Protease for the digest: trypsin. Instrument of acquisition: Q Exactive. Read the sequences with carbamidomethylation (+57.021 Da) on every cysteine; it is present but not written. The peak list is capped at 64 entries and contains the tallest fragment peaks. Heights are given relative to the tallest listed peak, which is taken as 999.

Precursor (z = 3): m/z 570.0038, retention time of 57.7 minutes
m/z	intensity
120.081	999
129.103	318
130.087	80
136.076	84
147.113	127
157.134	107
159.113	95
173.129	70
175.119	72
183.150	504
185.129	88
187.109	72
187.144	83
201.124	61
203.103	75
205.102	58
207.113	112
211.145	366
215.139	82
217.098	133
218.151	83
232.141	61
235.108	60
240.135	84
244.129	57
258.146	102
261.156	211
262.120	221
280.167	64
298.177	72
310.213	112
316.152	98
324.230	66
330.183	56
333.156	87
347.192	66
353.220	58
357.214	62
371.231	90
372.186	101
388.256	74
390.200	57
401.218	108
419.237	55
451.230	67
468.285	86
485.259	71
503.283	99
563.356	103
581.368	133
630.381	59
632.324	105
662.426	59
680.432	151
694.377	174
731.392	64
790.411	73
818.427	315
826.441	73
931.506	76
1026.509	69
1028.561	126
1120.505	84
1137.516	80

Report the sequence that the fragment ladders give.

With a charge of 3+, the precursor at m/z 570.0038 amounts to 1706.990 Da as a neutral molecule.

With water plus a proton (19.018) as the starting point, the y ladder from the C-terminus reads:
y1 147.113: +128.095 = K
y2 261.156: +114.043 = N
y3 390.200: +129.044 = E
y4 503.283: +113.083 = L/I
y5 632.324: +129.041 = E
y6 731.392: +99.068 = V
y7 818.427: +87.035 = S
y8 931.506: +113.079 = L/I
y9 1028.561: +97.055 = P
Subtract the last y ion from the whole peptide (MH+): 679.44 = an unresolved gap

For the b series, read from the N-terminus and start from a proton (1.007):
b2 258.146: +257.139 = a gap that could be E + K, or R + T
b3 371.231: +113.085 = L/I
b4 468.285: +97.054 = P
b5 581.368: +113.083 = L/I
b6 680.432: +99.064 = V

These singly charged ions give only part of the sequence: [gap 257.139]LPLVPLSVELENK. L is written for L/I.

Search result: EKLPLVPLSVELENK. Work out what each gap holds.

257.139 = EK (calculated 257.138)
Peptide mass: 1706.982 Da (calculated).

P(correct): 99%
Annotated peaks: {"129.10": "y1-H2O", "130.09": "y1-NH3", "147.11": "y1", "240.14": "b2-H2O", "244.13": "y2-NH3", "258.15": "b2", "261.16": "y2", "280.17": "internal-PLS-H2O", "298.18": "internal-PLS", "310.21": "internal-PLV", "316.15": "internal-SVE", "324.23": "internal-LPL", "353.22": "b3-H2O", "371.23": "b3", "372.19": "y3-H2O", "390.20": "y3", "468.29": "b4", "503.28": "y4", "563.36": "b5-H2O", "581.37": "b5", "632.32": "y5", "662.43": "b6-H2O", "680.43": "b6", "731.39": "y6", "818.43": "y7", "931.51": "y8", "1028.56": "y9"}